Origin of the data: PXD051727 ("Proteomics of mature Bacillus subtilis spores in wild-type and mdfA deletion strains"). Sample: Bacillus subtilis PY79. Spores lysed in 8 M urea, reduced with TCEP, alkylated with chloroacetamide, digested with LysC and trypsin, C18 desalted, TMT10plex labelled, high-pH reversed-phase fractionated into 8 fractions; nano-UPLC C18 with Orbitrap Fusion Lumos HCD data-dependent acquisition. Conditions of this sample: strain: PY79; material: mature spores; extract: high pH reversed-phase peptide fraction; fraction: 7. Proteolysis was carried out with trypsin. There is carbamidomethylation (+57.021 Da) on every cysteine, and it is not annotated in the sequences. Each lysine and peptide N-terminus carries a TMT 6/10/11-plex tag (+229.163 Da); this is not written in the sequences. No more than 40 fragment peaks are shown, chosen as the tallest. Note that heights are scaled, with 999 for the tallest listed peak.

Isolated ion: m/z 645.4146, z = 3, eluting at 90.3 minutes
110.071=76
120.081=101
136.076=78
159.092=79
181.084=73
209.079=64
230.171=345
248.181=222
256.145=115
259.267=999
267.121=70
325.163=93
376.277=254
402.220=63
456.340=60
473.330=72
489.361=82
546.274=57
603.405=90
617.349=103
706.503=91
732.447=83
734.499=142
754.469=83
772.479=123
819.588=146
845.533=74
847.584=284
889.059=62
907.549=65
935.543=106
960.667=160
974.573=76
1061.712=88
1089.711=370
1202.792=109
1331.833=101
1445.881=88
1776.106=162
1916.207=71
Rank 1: KFLIELENLK - confident
Molecular formula: C83[13C]12H159N16[15N]3O22
Error: -0.1 ppm
Cleavages seen: 8 of 9
Species: Bacillus subtilis
Observed mass: 1933.222 Da
Peptide ends: one end was not made by the enzyme
Order taken from the database: K1-F2
Peak assignments: 376.277 y1; 489.361 y2; 603.405 y3; 732.447 y4; 845.533 y5; 974.573 y6; 734.499 b2; 847.584 b3; 960.667 b4; 1089.711 b5; 1202.792 b6; 1331.833 b7; 1445.881 b8; 706.503 a2; 819.588 a3; 1061.712 a5; 120.081 imm(F); 230.171 tag ion